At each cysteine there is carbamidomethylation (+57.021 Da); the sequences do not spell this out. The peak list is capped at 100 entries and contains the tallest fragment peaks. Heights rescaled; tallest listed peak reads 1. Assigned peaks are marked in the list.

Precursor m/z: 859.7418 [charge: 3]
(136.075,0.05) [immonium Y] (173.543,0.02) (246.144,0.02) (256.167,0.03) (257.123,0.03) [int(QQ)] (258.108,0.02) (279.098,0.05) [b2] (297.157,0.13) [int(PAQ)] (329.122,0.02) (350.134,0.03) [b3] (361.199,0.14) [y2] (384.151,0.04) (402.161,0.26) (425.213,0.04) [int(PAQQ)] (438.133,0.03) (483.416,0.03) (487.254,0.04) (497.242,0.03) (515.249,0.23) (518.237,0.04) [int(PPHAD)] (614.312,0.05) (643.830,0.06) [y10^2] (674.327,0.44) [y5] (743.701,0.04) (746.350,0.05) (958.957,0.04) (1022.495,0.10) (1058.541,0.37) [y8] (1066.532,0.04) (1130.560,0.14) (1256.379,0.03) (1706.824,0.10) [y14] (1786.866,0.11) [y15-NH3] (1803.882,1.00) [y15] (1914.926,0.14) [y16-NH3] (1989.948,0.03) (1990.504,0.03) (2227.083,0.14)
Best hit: YDAPAQQPPHADIDLRDPSEWR, 0.90
Modified residues: none | Calculated mass: 2576.2044 Da | Precursor mass error: -0.3 ppm | Intensity explained: 65% | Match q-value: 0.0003 | Source protein: Phosphatidylinositol 4-kinase type 2 (LOC113499295, A0A7E5W4U0) | Residues: 286-307 | Organism: Trichoplusia ni | Observed mass: 2576.204 Da | Stretches of unproven order: Y1-D2, P4-Q7, P9-D12, I13-D14, L15-D17, P18-E20, W21-R22

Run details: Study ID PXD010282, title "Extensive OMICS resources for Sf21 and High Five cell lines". The study's record names Spodoptera frugiperda and Trichoplusia ni. Conditions of this sample: strain: High Five; material: cells; extract: tryptic peptides, high pH reversed-phase prefractionated; method: MaxQuant Andromeda peak list, HCD FTMS. The digesting enzyme was trypsin. Multiply charged fragments may be listed at their singly charged m/z, since the data were charge-deconvoluted.